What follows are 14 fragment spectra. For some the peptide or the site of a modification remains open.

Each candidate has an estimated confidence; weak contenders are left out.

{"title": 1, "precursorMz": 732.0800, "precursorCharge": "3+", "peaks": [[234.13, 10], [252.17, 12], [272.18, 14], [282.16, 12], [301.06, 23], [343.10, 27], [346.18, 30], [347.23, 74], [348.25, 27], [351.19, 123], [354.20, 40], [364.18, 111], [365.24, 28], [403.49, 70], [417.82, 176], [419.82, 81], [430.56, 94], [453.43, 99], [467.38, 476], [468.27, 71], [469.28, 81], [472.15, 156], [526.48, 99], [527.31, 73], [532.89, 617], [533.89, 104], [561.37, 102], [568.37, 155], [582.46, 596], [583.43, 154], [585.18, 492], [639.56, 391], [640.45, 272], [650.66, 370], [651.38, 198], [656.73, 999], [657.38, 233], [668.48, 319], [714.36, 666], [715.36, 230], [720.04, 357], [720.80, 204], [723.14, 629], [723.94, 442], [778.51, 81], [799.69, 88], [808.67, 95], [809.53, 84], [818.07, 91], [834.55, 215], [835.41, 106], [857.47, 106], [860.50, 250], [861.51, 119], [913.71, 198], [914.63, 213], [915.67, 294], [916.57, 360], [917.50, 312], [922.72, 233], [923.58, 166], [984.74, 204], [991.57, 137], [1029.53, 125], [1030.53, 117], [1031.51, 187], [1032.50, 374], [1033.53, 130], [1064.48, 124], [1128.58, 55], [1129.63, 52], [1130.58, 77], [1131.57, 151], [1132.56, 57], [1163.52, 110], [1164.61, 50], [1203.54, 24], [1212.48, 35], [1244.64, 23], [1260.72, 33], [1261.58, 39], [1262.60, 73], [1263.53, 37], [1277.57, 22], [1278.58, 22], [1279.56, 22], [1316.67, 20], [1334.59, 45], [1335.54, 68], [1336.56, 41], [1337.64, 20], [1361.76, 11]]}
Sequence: LLHYLGHVMVNGPTTPIPVK(+8.01), very high, 99%
Explained intensity: 38%
Source protein: Pyruvate carboxylase, mitochondrial (PC, P11498)
Peak labels:
351.19: y3
561.37: y5
860.50: y8
1031.51: y10
1130.58: y11
1261.58: y12
984.74: y18(2+)
656.73: y18(3+)
364.18: b3
417.82: b7(2+)
467.38: b8(2+)
1064.48: b9
532.89: b9(2+)
1163.52: b10
582.46: b10(2+)
1277.57: b11
639.56: b11(2+)
1334.59: b12
922.72: b17(2+)
346.18: b3-18
1260.72: b11-17
808.67: b15-18(2+)
913.71: b17-18(2+)
834.55: b7 or y16(2+)
365.24: b3 isotope
861.51: y8 isotope
1164.61: b10 isotope
1278.58: b11 isotope

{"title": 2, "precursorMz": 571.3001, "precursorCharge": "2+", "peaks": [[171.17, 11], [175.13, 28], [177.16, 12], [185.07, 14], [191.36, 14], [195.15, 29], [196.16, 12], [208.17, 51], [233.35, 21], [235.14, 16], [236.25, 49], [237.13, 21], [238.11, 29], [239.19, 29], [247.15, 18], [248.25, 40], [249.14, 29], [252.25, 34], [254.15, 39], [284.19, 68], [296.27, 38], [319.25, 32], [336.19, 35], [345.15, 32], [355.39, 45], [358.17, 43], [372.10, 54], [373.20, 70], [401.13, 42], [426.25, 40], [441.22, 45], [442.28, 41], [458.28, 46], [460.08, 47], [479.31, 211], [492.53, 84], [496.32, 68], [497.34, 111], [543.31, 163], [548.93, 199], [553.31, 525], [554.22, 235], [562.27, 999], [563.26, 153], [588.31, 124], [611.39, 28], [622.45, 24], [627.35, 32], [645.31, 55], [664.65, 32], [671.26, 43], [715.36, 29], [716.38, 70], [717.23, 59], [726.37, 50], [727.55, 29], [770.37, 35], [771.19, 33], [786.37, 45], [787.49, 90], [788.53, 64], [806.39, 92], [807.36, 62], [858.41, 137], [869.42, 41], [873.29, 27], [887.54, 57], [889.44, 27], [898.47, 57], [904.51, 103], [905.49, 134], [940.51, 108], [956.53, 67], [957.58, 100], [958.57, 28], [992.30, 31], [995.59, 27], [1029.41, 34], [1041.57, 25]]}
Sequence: IAVAAQNC(+57.02)YK(+4.03), high, 90%
Explained intensity: 36%
Source protein: Triosephosphate isomerase (TPI1, P60174)
Peak labels:
588.31: y4
716.38: y5
787.49: y6
858.41: y7
957.58: y8
479.31: y8(2+)
185.07: b2
284.19: b3
355.39: b4
426.25: b5
296.27: y2-18
770.37: y6-17
940.51: y8-17
562.27: p-18(2+)
958.57: y8 isotope

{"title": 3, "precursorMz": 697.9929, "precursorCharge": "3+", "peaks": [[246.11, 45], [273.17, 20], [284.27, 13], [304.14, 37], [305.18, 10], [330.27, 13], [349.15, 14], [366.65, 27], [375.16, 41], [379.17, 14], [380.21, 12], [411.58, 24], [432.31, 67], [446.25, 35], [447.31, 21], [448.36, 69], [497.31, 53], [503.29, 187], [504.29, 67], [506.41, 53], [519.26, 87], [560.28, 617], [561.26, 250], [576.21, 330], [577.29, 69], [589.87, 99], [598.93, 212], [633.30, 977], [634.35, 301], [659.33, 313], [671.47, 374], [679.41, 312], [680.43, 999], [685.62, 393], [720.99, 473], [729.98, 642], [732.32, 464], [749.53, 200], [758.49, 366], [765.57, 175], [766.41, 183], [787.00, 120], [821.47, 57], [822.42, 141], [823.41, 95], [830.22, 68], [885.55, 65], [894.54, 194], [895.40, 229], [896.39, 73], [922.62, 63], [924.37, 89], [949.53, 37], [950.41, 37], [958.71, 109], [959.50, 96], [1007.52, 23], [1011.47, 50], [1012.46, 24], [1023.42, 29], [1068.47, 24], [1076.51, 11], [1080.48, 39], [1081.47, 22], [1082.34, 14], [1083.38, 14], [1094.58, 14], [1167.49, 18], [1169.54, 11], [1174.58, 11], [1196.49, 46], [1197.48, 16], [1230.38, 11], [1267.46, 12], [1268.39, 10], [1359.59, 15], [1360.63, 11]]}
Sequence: DIYLSSDQTGSSFGKNSER as its M+1 isotope, low, 60%
Peak labels:
304.14: y2
633.30: y5
924.37: y8
1011.47: y9
506.41: y9(2+)
1068.47: y10
1169.54: y11
659.33: y18(3+)
679.41: b6
1023.42: b9
1080.48: b10
1167.49: b11
729.98: b14(2+)
894.54: b17(2+)
958.71: b18(2+)
497.31: y9-18(2+)
503.29: b9-18(2+)
720.99: b14-18(2+)
885.55: b17-18(2+)
766.41: a7
634.35: y5 isotope
1012.46: y9 isotope
1081.47: b10 isotope

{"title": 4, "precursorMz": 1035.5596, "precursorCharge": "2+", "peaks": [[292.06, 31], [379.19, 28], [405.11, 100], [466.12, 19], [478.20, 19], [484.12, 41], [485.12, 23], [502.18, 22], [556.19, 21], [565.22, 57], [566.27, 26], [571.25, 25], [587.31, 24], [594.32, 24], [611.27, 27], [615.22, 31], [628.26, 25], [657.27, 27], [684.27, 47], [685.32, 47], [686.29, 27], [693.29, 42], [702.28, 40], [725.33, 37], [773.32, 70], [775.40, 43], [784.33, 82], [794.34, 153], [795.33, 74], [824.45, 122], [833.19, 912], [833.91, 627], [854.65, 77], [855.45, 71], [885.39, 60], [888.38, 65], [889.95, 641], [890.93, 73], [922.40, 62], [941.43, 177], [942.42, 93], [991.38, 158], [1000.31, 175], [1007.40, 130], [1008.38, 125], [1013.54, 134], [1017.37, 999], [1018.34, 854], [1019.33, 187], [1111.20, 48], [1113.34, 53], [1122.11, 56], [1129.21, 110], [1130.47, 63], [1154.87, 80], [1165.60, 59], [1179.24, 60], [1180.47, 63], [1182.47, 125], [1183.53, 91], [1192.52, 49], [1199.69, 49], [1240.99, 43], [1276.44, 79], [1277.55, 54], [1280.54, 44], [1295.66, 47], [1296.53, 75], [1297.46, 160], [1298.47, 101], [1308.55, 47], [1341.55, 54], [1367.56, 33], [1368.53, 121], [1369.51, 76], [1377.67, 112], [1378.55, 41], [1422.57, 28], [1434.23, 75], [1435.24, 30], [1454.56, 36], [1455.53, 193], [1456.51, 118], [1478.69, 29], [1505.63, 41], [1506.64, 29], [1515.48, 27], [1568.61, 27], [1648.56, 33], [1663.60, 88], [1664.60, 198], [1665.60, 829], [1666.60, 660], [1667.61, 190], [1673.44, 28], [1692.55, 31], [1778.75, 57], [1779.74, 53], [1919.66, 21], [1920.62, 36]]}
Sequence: YQIPLSADQLFTQSVLDK(+4.03), very high, 99%
Explained intensity: 52%
Source protein: Probable helicase with zinc finger domain (HELZ, P42694)
Peak labels:
379.19: y3
478.20: y4
565.22: y5
693.29: y6
794.34: y7
941.43: y8
1182.47: y10
1297.46: y11
1368.53: y12
1455.53: y13
1568.61: y14
1665.60: y15
833.19: y15(2+)
1778.75: y16
889.95: y16(2+)
292.06: b2
405.11: b3
502.18: b4
615.22: b5
702.28: b6
773.32: b7
888.38: b8
1129.21: b10
1276.44: b11
1377.67: b12
1505.63: b13
1919.66: b17
1165.60: y10-17
1280.54: y11-17
824.45: y15-18(2+)
484.12: b4-18
684.27: b6-18
587.31: a5
1663.60: a15
566.27: y5 isotope
795.33: y7 isotope
942.42: y8 isotope
1183.53: y10 isotope
1277.55: b11 isotope
1298.47: y11 isotope
1369.51: y12 isotope
1378.55: b12 isotope
1456.51: y13 isotope
1506.64: b13 isotope
1666.60: y15 isotope
1779.74: y16 isotope

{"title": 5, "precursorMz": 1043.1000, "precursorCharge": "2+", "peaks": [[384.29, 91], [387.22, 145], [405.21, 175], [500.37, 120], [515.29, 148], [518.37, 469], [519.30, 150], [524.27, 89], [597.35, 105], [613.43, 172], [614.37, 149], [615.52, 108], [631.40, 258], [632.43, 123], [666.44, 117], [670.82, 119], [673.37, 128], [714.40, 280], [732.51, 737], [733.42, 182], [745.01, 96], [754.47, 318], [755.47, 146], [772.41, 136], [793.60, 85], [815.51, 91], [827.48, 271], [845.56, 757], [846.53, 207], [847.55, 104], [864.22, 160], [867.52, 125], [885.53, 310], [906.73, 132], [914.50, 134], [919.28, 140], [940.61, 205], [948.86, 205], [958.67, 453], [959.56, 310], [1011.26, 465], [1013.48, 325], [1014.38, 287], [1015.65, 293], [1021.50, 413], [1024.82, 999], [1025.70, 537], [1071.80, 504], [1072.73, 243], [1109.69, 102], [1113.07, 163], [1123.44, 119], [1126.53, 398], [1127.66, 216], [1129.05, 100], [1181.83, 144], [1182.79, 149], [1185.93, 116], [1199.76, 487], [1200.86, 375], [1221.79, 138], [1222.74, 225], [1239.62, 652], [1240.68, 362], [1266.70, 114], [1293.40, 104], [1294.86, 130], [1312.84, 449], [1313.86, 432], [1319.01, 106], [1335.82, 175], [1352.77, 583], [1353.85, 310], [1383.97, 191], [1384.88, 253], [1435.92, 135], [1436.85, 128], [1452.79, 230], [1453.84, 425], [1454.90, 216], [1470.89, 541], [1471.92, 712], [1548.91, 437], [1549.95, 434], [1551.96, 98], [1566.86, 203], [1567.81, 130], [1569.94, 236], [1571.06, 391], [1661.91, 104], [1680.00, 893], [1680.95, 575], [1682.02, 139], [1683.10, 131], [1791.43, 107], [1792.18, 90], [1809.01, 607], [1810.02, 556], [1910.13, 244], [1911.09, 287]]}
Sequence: NESAIVSAIQILLTLLETR as its M+1 isotope, very high, 99%
Explained intensity: 70%
Source protein: Serine/threonine-protein phosphatase 6 regulatory subunit 3 (PPP6R3, Q5H9R7)
Peak labels:
405.21: y3
518.37: y4
631.40: y5
732.51: y6
845.56: y7
958.67: y8
1071.80: y9
1199.76: y10
1312.84: y11
1383.97: y12
1470.89: y13
1569.94: y14
1683.10: y15
515.29: b5
772.41: b8
885.53: b9
1013.48: b10
1126.53: b11
1239.62: b12
1352.77: b13
1453.84: b14
1566.86: b15
1680.00: b16
1809.01: b17
1910.13: b18
387.22: y3-18
613.43: y5-18
714.40: y6-18
827.48: y7-18
940.61: y8-18
1294.86: y11-18
1551.96: y14-18
597.35: b6-17
754.47: b8-18
867.52: b9-18
1109.69: b11-17
1221.79: b12-18
1222.74: b12-17
1335.82: b13-17
1435.92: b14-18
1548.91: b15-18
1661.91: b16-18
673.37: a7
519.30: y4 isotope
632.43: y5 isotope
733.42: y6 isotope
755.47: b8-18 isotope
846.53: y7 isotope
959.56: y8 isotope
1072.73: y9 isotope
1127.66: b11 isotope
1200.86: y10 isotope
1240.68: b12 isotope
1313.86: y11 isotope
1353.85: b13 isotope
1454.90: b14 isotope
1549.95: b15-18 isotope
1567.81: b15 isotope
1680.95: b16 isotope
1810.02: b17 isotope
1911.09: b18 isotope

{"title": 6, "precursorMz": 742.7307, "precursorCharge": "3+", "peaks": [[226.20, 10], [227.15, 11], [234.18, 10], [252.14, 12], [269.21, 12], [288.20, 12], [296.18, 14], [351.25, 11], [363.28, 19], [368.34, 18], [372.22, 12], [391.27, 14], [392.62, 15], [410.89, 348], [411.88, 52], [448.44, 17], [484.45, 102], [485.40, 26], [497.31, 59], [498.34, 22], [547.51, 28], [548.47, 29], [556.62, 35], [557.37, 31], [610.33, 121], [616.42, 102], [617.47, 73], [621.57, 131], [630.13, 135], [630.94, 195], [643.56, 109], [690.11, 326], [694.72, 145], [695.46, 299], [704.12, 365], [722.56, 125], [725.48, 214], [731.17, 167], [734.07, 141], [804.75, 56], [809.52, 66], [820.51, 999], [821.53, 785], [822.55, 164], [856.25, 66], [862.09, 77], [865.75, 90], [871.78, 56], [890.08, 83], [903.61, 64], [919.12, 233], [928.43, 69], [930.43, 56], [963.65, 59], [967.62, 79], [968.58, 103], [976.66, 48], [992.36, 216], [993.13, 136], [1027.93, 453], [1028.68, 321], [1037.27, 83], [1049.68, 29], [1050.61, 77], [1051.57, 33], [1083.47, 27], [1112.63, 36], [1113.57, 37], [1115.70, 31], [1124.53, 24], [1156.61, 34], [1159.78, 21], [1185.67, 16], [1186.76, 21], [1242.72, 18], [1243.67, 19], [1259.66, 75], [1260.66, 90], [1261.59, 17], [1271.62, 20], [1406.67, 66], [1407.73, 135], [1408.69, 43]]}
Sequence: ATAFNEQVDK(+8.01)FFPLIEVNK(+8.01), very high, 99%
Explained intensity: 40%
Source protein: Replication protein A 70 kDa DNA-binding subunit (RPA1, P27694)
Peak labels:
497.31: y4
610.33: y5
820.51: y7
410.89: y7(2+)
967.62: y8
484.45: y8(2+)
992.36: y16(2+)
1027.93: y17(2+)
1112.63: b10
1259.66: b11
630.13: b11(2+)
1406.67: b12
704.12: b12(2+)
865.75: b15(2+)
616.42: b6-18
621.57: b11-18(2+)
694.72: b12-18(2+)
498.34: y4 isotope

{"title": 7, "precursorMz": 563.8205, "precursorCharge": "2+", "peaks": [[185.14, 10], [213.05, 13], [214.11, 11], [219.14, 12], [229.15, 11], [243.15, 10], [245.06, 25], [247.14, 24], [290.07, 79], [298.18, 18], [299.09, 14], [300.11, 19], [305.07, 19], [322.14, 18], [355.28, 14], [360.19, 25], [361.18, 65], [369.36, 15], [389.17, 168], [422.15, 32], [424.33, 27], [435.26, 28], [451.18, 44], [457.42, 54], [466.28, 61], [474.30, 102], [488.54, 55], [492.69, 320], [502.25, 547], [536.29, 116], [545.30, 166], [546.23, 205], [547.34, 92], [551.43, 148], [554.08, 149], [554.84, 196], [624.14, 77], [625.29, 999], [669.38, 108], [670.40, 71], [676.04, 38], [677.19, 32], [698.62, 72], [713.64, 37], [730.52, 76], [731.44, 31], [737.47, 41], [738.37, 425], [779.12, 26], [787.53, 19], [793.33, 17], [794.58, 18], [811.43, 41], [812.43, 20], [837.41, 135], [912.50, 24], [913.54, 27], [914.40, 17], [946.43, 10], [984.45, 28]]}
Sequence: AAFVLPEFAR(+6.02), very high, 98%
Explained intensity: 58%
Source protein: Spermidine synthase (SRM, P19623)
Peak labels:
625.29: y5
738.37: y6
837.41: y7
984.45: y8
492.69: y8(2+)
290.07: b3
389.17: b4
502.25: b5
946.43: b9
361.18: a4
474.30: a5
554.84: p-18(2+)

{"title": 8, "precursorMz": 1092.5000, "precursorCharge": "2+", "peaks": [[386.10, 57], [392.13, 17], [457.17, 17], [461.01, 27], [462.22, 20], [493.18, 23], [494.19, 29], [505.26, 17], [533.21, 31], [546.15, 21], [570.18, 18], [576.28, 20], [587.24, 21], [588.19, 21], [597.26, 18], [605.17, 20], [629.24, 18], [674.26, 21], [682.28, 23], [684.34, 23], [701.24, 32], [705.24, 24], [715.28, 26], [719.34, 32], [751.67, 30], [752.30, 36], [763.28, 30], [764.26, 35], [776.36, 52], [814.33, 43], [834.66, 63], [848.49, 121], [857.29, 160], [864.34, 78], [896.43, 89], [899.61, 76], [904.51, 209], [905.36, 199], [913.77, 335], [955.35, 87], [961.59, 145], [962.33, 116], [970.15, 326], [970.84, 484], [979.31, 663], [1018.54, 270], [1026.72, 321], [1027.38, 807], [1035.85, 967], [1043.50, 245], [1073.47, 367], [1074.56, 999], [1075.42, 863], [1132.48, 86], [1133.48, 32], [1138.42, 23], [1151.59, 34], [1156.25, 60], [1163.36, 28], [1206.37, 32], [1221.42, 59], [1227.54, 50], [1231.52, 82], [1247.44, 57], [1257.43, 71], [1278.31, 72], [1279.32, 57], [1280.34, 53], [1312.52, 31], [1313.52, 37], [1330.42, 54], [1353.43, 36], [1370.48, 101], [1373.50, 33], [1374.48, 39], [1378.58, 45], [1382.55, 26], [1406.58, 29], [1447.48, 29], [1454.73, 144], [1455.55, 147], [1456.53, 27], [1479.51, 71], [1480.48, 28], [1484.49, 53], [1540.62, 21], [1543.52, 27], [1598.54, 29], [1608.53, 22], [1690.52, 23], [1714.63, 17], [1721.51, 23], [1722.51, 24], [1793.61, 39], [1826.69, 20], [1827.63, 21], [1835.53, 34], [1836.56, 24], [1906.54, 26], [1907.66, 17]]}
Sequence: MDTDLETMDLDQGGEALAPR(+6.02), high, 85%
Explained intensity: 13%
Source protein: U5 small nuclear ribonucleoprotein 200 kDa helicase (SNRNP200, O75643)
Peak labels:
533.21: y5
719.34: y7
776.36: y8
904.51: y9
1132.48: y11
1378.58: y13
1027.38: y19(2+)
576.28: b5
705.24: b6
1447.48: b13-18
1133.48: y11 isotope

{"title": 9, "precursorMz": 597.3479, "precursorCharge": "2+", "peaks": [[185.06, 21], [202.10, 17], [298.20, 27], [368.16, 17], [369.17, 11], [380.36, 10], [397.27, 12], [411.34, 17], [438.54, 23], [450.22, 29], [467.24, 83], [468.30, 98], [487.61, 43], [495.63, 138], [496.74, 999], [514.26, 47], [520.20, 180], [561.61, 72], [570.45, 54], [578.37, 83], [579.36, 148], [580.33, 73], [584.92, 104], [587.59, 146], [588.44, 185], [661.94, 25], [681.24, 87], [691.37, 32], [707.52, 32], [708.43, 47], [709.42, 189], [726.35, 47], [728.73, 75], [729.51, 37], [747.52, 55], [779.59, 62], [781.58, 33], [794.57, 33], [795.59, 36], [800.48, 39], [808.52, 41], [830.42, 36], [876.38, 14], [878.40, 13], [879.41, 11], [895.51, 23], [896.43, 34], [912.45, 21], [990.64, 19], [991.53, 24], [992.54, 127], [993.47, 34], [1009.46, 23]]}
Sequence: SNPSVLQGLLR(+10.01), very high, 99%
Explained intensity: 58%
Source protein: E3 ubiquitin-protein ligase UBR4 (UBR4, Q5T4S7)
Peak labels:
298.20: y2
411.34: y3
468.30: y4
709.42: y6
808.52: y7
895.51: y8
496.74: y9(2+)
202.10: b2
726.35: b7
896.43: b9
1009.46: b10
450.22: y4-18
578.37: y5-18
579.36: y5-17
368.16: b4-18
467.24: b5-18
708.43: b7-18
991.53: b10-18
992.54: y9 or b10-17
588.44: p-18(2+)

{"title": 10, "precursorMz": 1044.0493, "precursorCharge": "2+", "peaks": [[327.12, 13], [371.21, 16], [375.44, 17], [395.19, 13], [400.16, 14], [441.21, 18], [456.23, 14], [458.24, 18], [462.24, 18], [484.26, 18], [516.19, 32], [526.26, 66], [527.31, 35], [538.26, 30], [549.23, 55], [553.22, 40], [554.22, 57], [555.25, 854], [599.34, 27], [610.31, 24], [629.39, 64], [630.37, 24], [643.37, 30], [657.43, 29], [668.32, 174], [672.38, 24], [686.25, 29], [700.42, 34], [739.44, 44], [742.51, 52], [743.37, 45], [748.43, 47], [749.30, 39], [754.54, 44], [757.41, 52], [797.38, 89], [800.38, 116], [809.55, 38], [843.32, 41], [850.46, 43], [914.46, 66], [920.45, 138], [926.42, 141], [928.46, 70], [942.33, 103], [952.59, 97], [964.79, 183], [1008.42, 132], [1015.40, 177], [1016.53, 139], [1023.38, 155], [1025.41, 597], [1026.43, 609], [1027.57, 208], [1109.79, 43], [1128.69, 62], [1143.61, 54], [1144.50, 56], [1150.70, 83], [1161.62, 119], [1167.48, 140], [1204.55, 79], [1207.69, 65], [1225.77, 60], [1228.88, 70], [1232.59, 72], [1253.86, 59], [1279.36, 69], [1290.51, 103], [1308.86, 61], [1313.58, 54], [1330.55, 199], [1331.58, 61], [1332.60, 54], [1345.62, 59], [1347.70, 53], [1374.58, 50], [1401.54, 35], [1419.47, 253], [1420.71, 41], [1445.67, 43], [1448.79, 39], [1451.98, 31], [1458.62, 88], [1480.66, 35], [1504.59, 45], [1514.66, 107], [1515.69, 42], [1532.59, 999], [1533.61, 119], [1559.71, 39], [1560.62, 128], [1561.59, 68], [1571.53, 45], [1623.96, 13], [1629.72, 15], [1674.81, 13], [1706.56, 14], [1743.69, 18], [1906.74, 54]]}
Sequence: ASPFLLQYIQEEIPNYR(+6.02), very high, 99%
Explained intensity: 46%
Source protein: Phosphoribosyl pyrophosphate synthase-associated protein 1 (PRPSAP1, Q14558)
Peak labels:
458.24: y3
555.25: y4
668.32: y5
797.38: y6
926.42: y7
1167.48: y9
1330.55: y10
1458.62: y11
964.79: y15(2+)
1008.42: y16(2+)
516.19: b5
629.39: b6
757.41: b7
920.45: b8
1161.62: b10
1290.51: b11
1532.59: b13
1629.72: b14
327.12: y2-17
441.21: y3-17
538.26: y4-17
1313.58: y10-17
739.44: b7-18
1015.40: b9-18
1143.61: b10-18
1144.50: b10-17
1514.66: b13-18
630.37: b6 isotope
1331.58: y10 isotope
1533.61: b13 isotope

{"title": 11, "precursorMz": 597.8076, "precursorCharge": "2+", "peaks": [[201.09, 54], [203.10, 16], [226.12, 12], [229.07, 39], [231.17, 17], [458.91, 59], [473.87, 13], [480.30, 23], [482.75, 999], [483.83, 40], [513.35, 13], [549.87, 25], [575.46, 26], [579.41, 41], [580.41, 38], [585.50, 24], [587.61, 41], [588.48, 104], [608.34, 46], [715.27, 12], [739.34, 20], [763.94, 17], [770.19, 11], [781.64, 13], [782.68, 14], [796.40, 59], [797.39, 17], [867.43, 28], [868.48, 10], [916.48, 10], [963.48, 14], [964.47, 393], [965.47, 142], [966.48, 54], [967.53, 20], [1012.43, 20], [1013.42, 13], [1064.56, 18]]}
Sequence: MVPAGMGAGLER(+6.02), very high, 99%
Explained intensity: 72%
Source protein: Heterogeneous nuclear ribonucleoprotein M (HNRNPM, P52272)
Peak labels:
480.30: y4
608.34: y6
796.40: y8
964.47: y10
482.75: y10(2+)
203.10: a2
588.48: p-18(2+)
797.39: y8 isotope
965.47: y10 isotope

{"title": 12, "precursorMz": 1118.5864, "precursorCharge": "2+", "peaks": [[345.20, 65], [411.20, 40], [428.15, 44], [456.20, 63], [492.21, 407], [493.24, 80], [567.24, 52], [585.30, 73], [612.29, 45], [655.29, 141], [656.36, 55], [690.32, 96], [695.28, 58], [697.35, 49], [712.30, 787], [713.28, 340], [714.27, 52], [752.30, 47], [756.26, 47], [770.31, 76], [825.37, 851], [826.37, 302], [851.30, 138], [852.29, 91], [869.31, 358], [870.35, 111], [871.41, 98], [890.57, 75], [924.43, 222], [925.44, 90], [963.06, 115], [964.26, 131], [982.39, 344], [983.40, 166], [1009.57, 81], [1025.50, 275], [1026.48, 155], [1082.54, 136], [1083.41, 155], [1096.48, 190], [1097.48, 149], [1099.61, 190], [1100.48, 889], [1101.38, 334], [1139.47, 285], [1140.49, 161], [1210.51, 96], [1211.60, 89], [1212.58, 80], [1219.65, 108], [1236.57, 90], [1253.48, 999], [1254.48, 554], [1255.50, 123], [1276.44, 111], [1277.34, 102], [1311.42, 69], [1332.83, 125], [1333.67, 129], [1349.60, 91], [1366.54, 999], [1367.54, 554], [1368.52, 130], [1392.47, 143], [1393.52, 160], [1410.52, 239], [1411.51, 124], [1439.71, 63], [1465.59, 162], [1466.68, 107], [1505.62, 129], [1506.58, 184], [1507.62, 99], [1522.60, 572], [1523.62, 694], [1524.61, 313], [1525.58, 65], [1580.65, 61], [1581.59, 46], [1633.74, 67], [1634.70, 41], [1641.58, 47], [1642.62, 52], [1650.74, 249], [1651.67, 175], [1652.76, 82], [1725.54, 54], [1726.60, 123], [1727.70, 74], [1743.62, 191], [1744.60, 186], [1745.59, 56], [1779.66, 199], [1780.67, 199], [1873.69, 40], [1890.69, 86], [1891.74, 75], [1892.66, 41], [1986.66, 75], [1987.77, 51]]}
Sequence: LGDAVEQGVINN(+0.98)TVLGYFIGR, low, 50% or LGDAVEQGVIN(+0.98)NTVLGYFIGR, very low, 35%
Too few site-determining ions to place the modification firmly.
Source protein: Glycine--tRNA ligase (GARS1, P41250)
Peak labels under the best match:
345.20: y3
492.21: y4
655.29: y5
712.30: y6
825.37: y7
924.43: y8
1025.50: y9
1140.49: y10
1466.68: y13
1523.62: y14
456.20: b5
585.30: b6
770.31: b8
869.31: b9
982.39: b10
1096.48: b11
1236.57: y11-18
1349.60: y12-18
1505.62: y14-18
1633.74: y15-18
567.24: b6-18
752.30: b8-18
851.30: b9-18
1393.52: b14-18
1506.58: b15-18
1873.69: b18-18
428.15: a5
493.24: y4 isotope
656.36: y5 isotope
826.37: y7 isotope
870.35: b9 isotope
925.44: y8 isotope
983.40: b10 isotope
1026.48: y9 isotope
1097.48: b11 isotope

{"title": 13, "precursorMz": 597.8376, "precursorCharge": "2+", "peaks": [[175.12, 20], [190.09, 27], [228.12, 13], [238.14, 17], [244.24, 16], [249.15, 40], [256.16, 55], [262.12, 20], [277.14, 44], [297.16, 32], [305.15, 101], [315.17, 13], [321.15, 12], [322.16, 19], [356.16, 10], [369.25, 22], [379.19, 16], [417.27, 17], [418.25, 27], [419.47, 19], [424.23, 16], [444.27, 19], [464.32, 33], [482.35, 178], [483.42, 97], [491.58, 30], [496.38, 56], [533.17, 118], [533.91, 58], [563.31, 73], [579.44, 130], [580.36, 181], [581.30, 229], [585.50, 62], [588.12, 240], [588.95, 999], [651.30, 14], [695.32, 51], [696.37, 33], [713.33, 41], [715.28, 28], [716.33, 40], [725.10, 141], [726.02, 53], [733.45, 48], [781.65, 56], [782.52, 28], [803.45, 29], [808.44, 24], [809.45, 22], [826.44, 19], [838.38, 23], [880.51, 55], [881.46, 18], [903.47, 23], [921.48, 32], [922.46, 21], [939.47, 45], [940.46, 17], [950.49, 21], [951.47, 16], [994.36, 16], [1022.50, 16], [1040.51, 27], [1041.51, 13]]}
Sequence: EGQFK(+8.01)DIITK(+8.01), very high, 99%
Explained intensity: 59%
Peak labels:
256.16: y2
369.25: y3
482.35: y4
733.45: y6
880.51: y7
533.17: y9(2+)
713.33: b6
826.44: b7
939.47: b8
1040.51: b9
464.32: y4-18
579.44: y5-18
297.16: b3-18
581.30: b5-17
695.32: b6-18
808.44: b7-18
921.48: b8-18
580.36: y5-17 or b5-18
588.95: p-18(2+)
881.46: y7 isotope
940.46: b8 isotope
1041.51: b9 isotope

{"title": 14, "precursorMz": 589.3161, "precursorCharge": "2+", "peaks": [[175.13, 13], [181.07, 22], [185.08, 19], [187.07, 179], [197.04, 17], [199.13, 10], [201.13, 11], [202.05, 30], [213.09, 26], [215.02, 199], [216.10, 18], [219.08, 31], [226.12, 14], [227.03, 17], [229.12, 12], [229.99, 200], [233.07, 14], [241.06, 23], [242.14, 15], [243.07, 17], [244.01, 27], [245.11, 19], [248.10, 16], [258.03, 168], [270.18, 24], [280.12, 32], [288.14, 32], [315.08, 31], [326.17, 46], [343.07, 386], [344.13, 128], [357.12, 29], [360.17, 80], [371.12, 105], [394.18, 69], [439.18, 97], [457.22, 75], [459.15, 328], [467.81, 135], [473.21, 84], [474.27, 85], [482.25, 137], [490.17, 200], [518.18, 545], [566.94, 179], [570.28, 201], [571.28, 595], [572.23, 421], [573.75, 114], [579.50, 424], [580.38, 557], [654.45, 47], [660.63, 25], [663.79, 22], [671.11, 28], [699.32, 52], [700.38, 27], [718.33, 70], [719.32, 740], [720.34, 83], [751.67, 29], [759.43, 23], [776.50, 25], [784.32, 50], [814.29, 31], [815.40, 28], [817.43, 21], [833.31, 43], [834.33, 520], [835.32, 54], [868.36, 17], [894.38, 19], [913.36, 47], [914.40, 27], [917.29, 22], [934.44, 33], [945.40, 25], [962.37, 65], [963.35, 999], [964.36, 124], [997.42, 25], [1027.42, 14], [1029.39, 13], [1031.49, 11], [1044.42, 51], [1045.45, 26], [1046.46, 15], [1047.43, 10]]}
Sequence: TLEDPDLNVR(+6.02), high, 90%
Explained intensity: 48%
Source protein: Cullin-associated NEDD8-dissociated protein 1 (CAND1, Q86VP6)
Peak labels:
181.07: y1
280.12: y2
394.18: y3
719.32: y6
360.17: y6(2+)
834.33: y7
963.35: y8
482.25: y8(2+)
215.02: b2
344.13: b3
459.15: b4
671.11: b6
784.32: b7
997.42: b9
490.17: y4-17
945.40: y8-18
473.21: y8-18(2+)
326.17: b3-18
187.07: a2
580.38: p-18(2+)
720.34: y6 isotope
835.32: y7 isotope
964.36: y8 isotope

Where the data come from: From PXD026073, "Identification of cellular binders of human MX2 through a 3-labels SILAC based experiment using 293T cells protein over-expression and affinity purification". Organism(s): Homo sapiens. The peptides come from proteins digested with trypsin. The peptides were measured on LTQ Orbitrap Velos. Fragment tolerance: 0.5 m/z.